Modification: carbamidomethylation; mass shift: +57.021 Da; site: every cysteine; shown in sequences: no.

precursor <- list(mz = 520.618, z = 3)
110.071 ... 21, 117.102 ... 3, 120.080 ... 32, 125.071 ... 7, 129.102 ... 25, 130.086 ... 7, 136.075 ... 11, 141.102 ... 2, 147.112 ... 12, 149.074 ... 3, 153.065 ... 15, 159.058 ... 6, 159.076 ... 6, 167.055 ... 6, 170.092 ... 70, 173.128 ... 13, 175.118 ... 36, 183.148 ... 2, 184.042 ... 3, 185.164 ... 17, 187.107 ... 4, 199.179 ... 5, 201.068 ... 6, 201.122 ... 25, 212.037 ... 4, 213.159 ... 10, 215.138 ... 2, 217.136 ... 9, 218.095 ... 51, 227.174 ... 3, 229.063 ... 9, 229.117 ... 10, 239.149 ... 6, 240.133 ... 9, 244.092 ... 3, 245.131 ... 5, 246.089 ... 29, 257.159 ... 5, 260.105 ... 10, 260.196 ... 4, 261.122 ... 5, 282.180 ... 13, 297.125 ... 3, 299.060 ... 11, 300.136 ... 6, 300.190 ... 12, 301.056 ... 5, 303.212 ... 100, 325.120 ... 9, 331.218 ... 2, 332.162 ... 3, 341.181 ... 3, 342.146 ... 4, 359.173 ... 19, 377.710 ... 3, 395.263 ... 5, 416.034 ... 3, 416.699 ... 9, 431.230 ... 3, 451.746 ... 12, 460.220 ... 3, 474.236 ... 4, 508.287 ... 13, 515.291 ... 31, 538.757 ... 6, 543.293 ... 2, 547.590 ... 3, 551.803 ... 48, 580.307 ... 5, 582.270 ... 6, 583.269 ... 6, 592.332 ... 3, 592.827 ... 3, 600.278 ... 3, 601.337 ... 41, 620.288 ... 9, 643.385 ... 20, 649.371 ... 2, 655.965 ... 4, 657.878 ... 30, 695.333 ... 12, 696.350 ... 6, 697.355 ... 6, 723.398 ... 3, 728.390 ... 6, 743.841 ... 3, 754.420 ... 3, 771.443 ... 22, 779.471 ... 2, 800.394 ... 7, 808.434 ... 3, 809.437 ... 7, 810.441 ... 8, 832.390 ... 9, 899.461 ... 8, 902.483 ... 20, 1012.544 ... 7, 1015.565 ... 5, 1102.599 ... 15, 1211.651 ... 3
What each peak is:
- 175.118: y1
- 303.212: y2
- 515.291: y4
- 643.385: y5
- 771.443: y6
- 902.483: y7
- 451.746: y7++
- 1015.565: y8
- 508.287: y8++
- 1102.599: y9
- 551.803: y9++
- 601.337: y10++
- 657.878: y11++
- 723.398: y12++
- 246.089: b2
- 359.173: b3
- 754.420: y6-NH3
- 377.710: y6-NH3++
- 543.293: y9-NH3++
- 592.332: y10-H2O++
- 592.827: y10-NH3++
- 649.371: y11-NH3++
- 229.063: b2-NH3
- 342.146: b3-NH3
- 218.095: a2
- 173.128: SL-CO internal
- 185.164: LV-CO internal
- 187.107: VS internal
- 201.122: SL internal
- 213.159: LV internal
- 217.136: ML-CO internal
- 245.131: ML internal
- 257.159: QK internal
- 260.105: MQ internal
- 282.180: LVS-H2O internal
- 300.190: LVS internal
- 332.162: SLM internal
- 341.181: KPD internal
- 431.230: MLVS internal
- 460.220: SLMQ internal
Best candidate: NMLVSLMQKPDKR [0.99]
PTMs: none
Chemical formula: C66H118N20O19S2
Share of listed intensity explained: 58%
Bonds covered: 11 of 12
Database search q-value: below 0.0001
Protein: Zgc:136872 (LOC115565930, A0A671WMB8)
Residues: 442-454
Taxon: Sparus aurata
Measured neutral mass: 1558.832 Da
Residues the ladder does not order: P10-D11

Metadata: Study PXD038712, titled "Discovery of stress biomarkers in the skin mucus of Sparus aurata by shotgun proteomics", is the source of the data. The sample originates from Sparus aurata. Sample conditions: material: skin mucus; treatment: hypoxia. Cleavage enzyme: trypsin. Analysis was carried out on Q Exactive.